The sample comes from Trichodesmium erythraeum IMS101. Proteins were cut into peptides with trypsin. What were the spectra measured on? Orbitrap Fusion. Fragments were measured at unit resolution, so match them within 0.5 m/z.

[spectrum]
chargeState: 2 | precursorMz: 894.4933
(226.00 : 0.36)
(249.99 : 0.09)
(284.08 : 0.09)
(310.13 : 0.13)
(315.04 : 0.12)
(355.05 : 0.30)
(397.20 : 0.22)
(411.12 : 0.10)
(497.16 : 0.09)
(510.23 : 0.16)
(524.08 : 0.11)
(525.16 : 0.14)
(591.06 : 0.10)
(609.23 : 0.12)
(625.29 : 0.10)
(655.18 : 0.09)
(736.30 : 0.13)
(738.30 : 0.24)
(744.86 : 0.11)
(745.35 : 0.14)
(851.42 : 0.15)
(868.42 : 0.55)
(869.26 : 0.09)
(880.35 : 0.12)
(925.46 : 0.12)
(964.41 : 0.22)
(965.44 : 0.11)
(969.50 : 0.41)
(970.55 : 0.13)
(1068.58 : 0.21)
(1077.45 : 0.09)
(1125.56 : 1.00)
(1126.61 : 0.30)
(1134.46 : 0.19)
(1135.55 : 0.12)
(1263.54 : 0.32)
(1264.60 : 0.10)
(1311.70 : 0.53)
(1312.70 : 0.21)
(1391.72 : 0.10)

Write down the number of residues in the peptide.
It contains 16 residues.

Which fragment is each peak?
| m/z | ion |
|---|---|
| 1263.54 | y_11 |
| 738.30 | y_6 |
| 397.20 | y_3 or b_4 |
| 964.41 | y_8 |
| 1134.46 | y_10 |
| 510.23 | y_4 |
| 851.42 | y_7 |
| 745.35 | y_13^2 |
| 525.16 | b_5 |
| 310.13 | y_2 |
| 1135.55 | y_10 iso1 |
| 609.23 | y_5 |
| 965.44 | y_8 iso1 |
| 1264.60 | y_11 iso1 |
| 1391.72 | y_12 or b_13 |
| 1077.45 | y_9 |
| 497.16 | a_5 |

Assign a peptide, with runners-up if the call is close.
ADLPQEGLLIEVLSYK 99%

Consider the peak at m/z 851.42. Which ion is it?
m/z 851.42 corresponds to y_7, i.e. the last 7 residues (IEVLSYK), charge 1+.

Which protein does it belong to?
Zn-dependent hydrolase (Tery_3370, Q10Z52), residues 244 to 259.

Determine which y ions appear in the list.
y2, y4, y5, y6, y7, y8, y9, y10, y11 and y13.